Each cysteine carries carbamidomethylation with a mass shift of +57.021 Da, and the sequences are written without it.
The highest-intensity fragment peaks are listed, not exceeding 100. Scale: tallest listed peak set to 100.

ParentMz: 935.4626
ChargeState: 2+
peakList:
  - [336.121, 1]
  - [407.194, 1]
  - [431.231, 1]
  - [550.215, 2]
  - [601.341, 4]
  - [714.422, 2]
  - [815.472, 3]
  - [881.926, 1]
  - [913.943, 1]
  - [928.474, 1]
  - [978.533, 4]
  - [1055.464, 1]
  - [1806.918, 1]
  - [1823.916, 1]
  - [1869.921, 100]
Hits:
1. YDGVDAGK(+86.04)YTIGLGQAR [toss-up, 40%]
Ions assigned:
| m/z | ion |
|---|---|
| 431.231 | y_4 |
| 601.341 | y_6 |
| 714.422 | y_7 |
| 815.472 | y_8 |
| 978.533 | y_9 |
| 336.121 | b_3 |
| 550.215 | b_5 |
| 1055.464 | b_9 |
| 1869.921 | precursor |

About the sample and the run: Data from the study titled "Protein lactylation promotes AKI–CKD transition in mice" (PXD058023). The specimen is from Mus musculus. The sample: material: kidney. Protease used: trypsin. The mass spectrometer was timsTOF Pro. Note that fragments of known charge are reported as if singly charged.